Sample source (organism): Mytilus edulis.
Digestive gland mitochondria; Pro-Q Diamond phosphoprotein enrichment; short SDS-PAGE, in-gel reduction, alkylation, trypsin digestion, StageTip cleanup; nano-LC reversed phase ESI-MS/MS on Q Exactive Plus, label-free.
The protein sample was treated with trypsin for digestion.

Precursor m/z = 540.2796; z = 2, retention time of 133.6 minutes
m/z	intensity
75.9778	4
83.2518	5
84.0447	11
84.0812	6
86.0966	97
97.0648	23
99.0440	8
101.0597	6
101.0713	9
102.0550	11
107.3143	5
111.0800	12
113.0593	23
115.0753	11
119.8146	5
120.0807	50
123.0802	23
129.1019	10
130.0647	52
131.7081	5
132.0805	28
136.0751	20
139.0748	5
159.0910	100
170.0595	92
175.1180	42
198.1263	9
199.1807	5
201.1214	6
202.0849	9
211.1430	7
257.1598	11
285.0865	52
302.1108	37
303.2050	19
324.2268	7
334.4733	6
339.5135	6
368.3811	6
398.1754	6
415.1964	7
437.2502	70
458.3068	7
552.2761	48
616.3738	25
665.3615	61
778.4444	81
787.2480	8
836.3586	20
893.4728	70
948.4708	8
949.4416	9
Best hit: WDLLDYVR
Estimated probability: 0.99
Next best: none
Modified residues: none | Chemical formula: C51H74N12O14 | Share of listed intensity explained: 51% | Bonds covered: 6 of 7 | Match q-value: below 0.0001 | Species: Mytilus edulis | Residues whose order the peaks leave open: Y6-V7
Fragment ions:
  175.1180 y1
  437.2502 y3
  552.2761 y4
  665.3615 y5
  778.4444 y6
  893.4728 y7
  302.1108 b2
  415.1964 b3
  257.1598 y2-NH3
  86.0966 imm L/I
  136.0751 imm Y
  159.0910 imm W